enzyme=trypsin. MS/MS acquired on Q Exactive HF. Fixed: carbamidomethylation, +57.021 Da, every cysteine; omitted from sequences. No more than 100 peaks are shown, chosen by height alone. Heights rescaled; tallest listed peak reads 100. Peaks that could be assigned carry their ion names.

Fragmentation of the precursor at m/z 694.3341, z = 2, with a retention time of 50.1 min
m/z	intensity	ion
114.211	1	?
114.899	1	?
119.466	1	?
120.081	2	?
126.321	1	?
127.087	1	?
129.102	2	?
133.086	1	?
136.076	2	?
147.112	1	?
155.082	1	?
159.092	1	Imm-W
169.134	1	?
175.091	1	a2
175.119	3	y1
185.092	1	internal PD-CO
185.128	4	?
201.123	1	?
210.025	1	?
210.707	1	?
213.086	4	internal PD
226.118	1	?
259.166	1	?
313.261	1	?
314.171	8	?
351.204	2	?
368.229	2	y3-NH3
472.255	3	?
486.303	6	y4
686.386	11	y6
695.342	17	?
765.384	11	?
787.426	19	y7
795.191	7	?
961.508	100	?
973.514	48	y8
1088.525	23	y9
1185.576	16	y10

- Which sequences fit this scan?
  AMPDWTAETPLR (prob. 0.99)

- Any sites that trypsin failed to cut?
  Zero missed sites.

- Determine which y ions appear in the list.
  y1, y4, y6, y7, y8, y9 and y10.

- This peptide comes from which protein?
  ATP phosphoribosyltransferase (CHLRE_09g410650v5, A0A2K3DFM2), residues 197 to 208.

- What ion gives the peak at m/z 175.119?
  What appears at m/z 175.119 is y1, namely the last residue (R), charge 1+.